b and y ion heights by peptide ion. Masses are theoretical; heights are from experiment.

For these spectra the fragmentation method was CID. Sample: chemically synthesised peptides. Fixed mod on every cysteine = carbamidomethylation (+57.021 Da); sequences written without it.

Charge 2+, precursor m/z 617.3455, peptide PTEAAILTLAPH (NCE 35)
199.108:8 b2
253.130:51 y2
324.167:55 y3
328.150:12 b3
382.737:2 y7^2
399.187:23 b4
437.251:38 y4
470.225:43 b5
518.295:2 y10^2
538.298:90 y5
568.819:5 y11^2
583.309:73 b6
651.382:100 y6
696.393:58 b7
764.466:56 y7
797.440:34 b8
835.504:34 y8
906.541:19 y9
910.524:37 b9
981.562:25 b10
1035.583:28 y10
1078.614:3 b11
1136.631:7 y11

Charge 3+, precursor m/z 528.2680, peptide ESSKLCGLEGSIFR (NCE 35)
175.119:4 y1
261.655:4 y4^2
290.166:10 y5^2
322.187:37 y2
354.687:13 y6^2
411.229:6 y7^2
432.209:2 b4
435.271:23 y3
438.218:6 b8^2
439.740:12 y8^2
502.740:12 b9^2
519.755:15 y9^2
522.303:19 y4
576.298:6 y10^2
579.325:100 y5
631.308:2 b12^2
640.345:2 y11^2
683.861:10 y12^2
708.367:58 y6
878.473:4 y8

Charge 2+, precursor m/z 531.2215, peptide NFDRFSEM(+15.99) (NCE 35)
166.053:20 y1
262.119:26 b2
295.096:13 y2
377.146:6 b3
382.128:16 y3
448.698:4 b7^2
474.200:18 y7^2
680.315:25 b5
685.297:15 y5
767.347:28 b6
800.324:100 y6
896.390:60 b7
947.393:2 y7

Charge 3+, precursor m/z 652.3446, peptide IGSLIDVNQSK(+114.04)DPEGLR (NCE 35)
258.145:5 b3
286.164:6 y5^2
343.677:7 y6^2
345.224:5 y3
371.229:10 b4
464.746:9 y7^2
474.267:2 y4
484.313:9 b5
508.262:13 y8^2
571.320:48 y5
572.291:16 y9^2
599.340:11 b6
629.313:17 y10^2
635.344:5 b11^2
678.847:16 y11^2
686.347:23 y6
692.857:18 b12^2
698.408:5 b7
736.360:100 y12^2
792.902:70 y13^2
812.451:2 b8
849.444:11 y14^2
890.957:2 b16^2
892.961:30 y15^2
921.471:39 y16^2
928.485:4 y7
940.510:3 b9
1015.517:6 y8
1027.542:1 b10
1143.575:1 y9

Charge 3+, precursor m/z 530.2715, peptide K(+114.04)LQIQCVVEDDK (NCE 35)
242.648:10 b3^2
253.608:1 y4^2
262.140:8 y2
299.190:5 b4^2
303.142:8 y5^2
352.677:7 y6^2
356.229:14 b2
363.219:26 b5^2
377.167:11 y3
432.692:24 y7^2
443.234:44 b6^2
484.288:41 b3
492.768:91 b7^2
496.721:18 y8^2
506.209:41 y4
542.303:14 b8^2
553.263:19 y9^2
597.372:23 b4
605.278:100 y5
606.824:12 b9^2
617.293:24 y10^2
664.337:10 b10^2
673.835:4 y11^2
704.346:41 y6
721.851:6 b11^2
725.430:17 b5
864.377:44 y7
885.461:5 b6
984.530:6 b7
992.435:2 y8

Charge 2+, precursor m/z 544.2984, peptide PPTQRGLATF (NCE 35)
166.086:6 y1
195.113:4 b2
267.134:16 y2
290.664:2 b5^2
296.160:2 b3
338.171:3 y3
375.716:12 b7^2
396.722:2 y7^2
411.235:24 b8^2
424.219:2 b4
447.246:2 y8^2
451.255:1 y4
461.759:45 b9^2
495.772:100 y9^2
508.277:3 y5
580.320:5 b5
637.342:2 b6
664.378:5 y6
750.426:10 b7
792.436:8 y7
821.463:14 b8
893.484:22 y8
922.510:4 b9
990.537:45 y9

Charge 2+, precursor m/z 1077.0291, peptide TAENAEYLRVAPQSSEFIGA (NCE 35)
407.229:1 y4
536.271:1 y5
623.304:1 y6
658.336:2 b12^2
710.336:2 y7
838.394:1 y8
873.918:6 b16^2
892.405:3 b8
935.447:83 y9
947.453:14 b17^2
990.987:3 y18^2
1003.995:26 b18^2
1006.484:16 y10
1032.505:6 b19^2
1048.506:7 b9
1105.552:2 y11
1147.574:20 b10
1218.611:100 b11
1261.654:7 y12
1315.664:1 b12
1374.738:3 y13
1443.723:6 b13
1530.755:3 b14
1537.801:3 y14
1617.787:3 b15
1666.844:1 y15
1746.829:4 b16

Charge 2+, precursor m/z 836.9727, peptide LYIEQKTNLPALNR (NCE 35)
277.155:9 b2
289.162:4 y2
390.239:6 b3
402.246:4 y3
473.283:4 y4
513.806:3 y9^2
519.281:7 b4
552.308:2 b9^2
570.336:100 y5
577.836:5 y10^2
600.835:1 b10^2
642.357:7 y11^2
647.340:13 b5
683.420:24 y6
698.899:25 y12^2
775.435:7 b6
780.431:9 y13^2
797.463:33 y7
876.483:10 b7
898.510:87 y8
990.525:11 b8
1026.605:40 y9
1103.609:39 b9
1154.664:24 y10
1200.662:1 b10
1271.699:4 b11
1283.707:12 y11
1384.783:6 b12
1396.791:2 y12
1498.826:3 b13